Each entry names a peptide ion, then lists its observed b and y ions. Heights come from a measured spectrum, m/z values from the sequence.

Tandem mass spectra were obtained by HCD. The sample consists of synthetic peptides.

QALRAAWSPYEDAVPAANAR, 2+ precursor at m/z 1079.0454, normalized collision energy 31
- 175.119 29 "y1+"
- 246.156 3 "y2+"
- 469.288 6 "b4+"
- 599.326 36 "y6+"
- 769.432 100 "y8+"
- 884.458 22 "y9+"
- 1273.617 18 "y12+"
- 1273.632 18 "b11+"
- 1360.649 5 "y13+"
- 1388.659 22 "b12+"

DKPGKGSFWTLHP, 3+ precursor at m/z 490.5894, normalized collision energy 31
- 116.071 62 "y1+"
- 244.129 20 "b2+"
- 253.130 26 "y2+"
- 327.174 3 "y5++"
- 366.214 4 "y3+"
- 467.261 16 "y4+"
- 526.298 3 "b5+"
- 536.782 10 "y9++"
- 552.777 3 "b10++"
- 565.293 45 "y10++"
- 609.319 4 "b11++"
- 613.819 100 "y11++"
- 653.341 16 "y5+"
- 677.849 3 "b12++"
- 800.409 4 "y6+"
- 887.441 3 "y7+"
- 944.462 14 "y8+"
- 1104.547 3 "b10+"
- 1129.579 6 "y10+"
- 1217.631 6 "b11+"

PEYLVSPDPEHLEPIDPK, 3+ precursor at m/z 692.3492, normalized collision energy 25
- 147.113 3 "y1+"
- 227.103 27 "b2+"
- 244.166 100 "y2+"
- 359.193 1 "y3+"
- 390.166 20 "b3+"
- 474.761 4 "y8++"
- 503.250 17 "b4+"
- 569.329 5 "y5+"
- 587.809 18 "y10++"
- 602.318 15 "b5+"
- 632.796 2 "b11++"
- 645.322 2 "y11++"
- 689.338 10 "b12++"
- 689.350 10 "b6+"
- 693.849 13 "y12++"
- 698.372 3 "y6+"
- 737.365 27 "y13++"
- 753.859 4 "b13++"
- 786.899 17 "y14++"
- 802.386 1 "b14++"
- 811.456 3 "y7+"
- 843.441 9 "y15++"
- 858.928 1 "b15++"
- 901.430 6 "b8+"
- 916.441 29 "b16++"
- 924.973 17 "y16++"
- 948.515 1 "y8+"
- 989.494 2 "y17++"
- 1127.526 1 "b10+"
- 1174.610 2 "y10+"
- 1506.711 1 "b13+"

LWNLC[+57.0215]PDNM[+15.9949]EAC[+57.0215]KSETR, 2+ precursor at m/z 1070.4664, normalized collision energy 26
- 276.167 26 "y2+"
- 300.171 20 "b2+"
- 414.214 54 "b3+"
- 492.241 19 "y4+"
- 527.298 32 "b4+"
- 620.336 9 "y5+"
- 687.328 55 "b5+"
- 727.306 7 "y12++"
- 780.367 8 "y6+"
- 807.321 45 "y13++"
- 851.404 19 "y7+"
- 863.863 28 "y14++"
- 899.408 22 "b7+"
- 920.885 74 "y15++"
- 980.447 7 "y8+"
- 1013.924 12 "y16++"
- 1241.525 35 "y10+"
- 1453.605 100 "y12+"
- 1613.635 12 "y13+"

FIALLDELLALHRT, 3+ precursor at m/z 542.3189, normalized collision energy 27
- 261.160 20 "b2+"
- 263.658 1 "y4++"
- 276.167 5 "y2+"
- 299.177 1 "y5++"
- 332.197 7 "b3+"
- 355.719 2 "y6++"
- 412.261 1 "y7++"
- 413.226 9 "y3+"
- 445.281 1 "b4+"
- 476.782 2 "y8++"
- 526.310 8 "y4+"
- 534.296 6 "y9++"
- 558.365 1 "b5+"
- 590.838 20 "y10++"
- 597.347 15 "y5+"
- 647.380 15 "y11++"
- 682.898 100 "y12++"
- 710.431 10 "y6+"
- 739.440 8 "y13++"
- 802.435 1 "b7+"
- 823.515 5 "y7+"
- 915.519 1 "b8+"
- 952.557 4 "y8+"
- 1067.584 6 "y9+"
- 1180.668 3 "y10+"

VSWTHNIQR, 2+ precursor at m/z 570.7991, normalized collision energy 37
- 175.119 69 "y1+"
- 187.108 20 "b2+"
- 303.178 6 "y2+"
- 334.185 53 "y5++"
- 384.709 36 "y6++"
- 416.262 23 "y3+"
- 477.749 10 "y7++"
- 521.265 18 "y8++"
- 530.305 75 "y4+"
- 667.363 96 "y5+"
- 768.411 100 "y6+"
- 954.490 24 "y7+"
- 1041.522 22 "y8+"